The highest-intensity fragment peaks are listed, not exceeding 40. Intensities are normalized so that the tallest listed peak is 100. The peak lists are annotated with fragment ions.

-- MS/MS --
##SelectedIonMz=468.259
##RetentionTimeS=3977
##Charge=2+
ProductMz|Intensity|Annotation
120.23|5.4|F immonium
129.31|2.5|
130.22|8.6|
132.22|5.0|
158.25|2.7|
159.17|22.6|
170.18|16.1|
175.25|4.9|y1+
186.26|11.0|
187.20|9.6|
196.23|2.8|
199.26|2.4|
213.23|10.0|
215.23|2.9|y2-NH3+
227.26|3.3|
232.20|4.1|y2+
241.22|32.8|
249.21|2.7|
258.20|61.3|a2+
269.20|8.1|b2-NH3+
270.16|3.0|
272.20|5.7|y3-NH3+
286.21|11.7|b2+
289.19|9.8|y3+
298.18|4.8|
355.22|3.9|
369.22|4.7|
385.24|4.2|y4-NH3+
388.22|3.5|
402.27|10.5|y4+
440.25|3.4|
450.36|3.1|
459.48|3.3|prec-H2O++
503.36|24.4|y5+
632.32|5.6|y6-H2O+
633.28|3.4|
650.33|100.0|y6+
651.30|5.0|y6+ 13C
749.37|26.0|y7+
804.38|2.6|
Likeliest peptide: WVFTLGGR [confident]
Mods: none; Bond coverage: 7 of 7; Residues whose order the peaks leave open: none

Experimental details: The sample derives from Salmonella phage SPN3US. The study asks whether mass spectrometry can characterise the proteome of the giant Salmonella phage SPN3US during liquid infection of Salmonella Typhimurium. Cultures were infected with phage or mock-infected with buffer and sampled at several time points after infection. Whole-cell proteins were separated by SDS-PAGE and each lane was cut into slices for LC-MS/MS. Sample conditions: material: cells; medium: M9CA medium with glucose. Proteins were subjected to digestion with trypsin. Spectra from Orbitrap Fusion Lumos. Fragments were measured at unit resolution, so match them within 0.5 m/z.